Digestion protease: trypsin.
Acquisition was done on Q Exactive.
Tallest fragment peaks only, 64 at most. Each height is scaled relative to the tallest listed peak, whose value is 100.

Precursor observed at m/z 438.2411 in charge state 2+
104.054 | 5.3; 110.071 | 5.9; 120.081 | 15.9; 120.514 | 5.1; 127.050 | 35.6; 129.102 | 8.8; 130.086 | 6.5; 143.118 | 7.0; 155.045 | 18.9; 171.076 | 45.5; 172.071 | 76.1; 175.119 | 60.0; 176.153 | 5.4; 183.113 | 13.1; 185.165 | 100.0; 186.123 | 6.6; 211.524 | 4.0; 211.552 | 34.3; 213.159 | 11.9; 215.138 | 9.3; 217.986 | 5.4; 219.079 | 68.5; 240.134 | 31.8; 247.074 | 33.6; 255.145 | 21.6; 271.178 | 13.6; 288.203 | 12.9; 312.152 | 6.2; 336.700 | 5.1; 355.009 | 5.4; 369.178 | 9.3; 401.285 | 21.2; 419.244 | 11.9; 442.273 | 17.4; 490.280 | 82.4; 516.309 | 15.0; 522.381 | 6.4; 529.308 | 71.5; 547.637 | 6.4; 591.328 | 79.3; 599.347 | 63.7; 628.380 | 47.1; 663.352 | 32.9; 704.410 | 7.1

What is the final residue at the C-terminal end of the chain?
That is arginine (R).

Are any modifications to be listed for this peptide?
The answer is no.

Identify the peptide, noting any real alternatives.
  GNITAMLR (secure)

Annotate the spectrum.
104.054: Imm-M
155.045: b2-NH3+
172.071: b2+
175.119: y1+
271.178: y2-NH3+
288.203: y2+
369.178: b4-NH3+
419.244: y3+
490.280: y4+
591.328: y5+
704.410: y6+

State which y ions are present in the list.
y1, y2, y3, y4, y5 and y6.

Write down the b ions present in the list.
b2.

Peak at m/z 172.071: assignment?
mz=172.071; ion=b2+; description=the first 2 residues (GN), charge 1+

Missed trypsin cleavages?
No missed cleavages.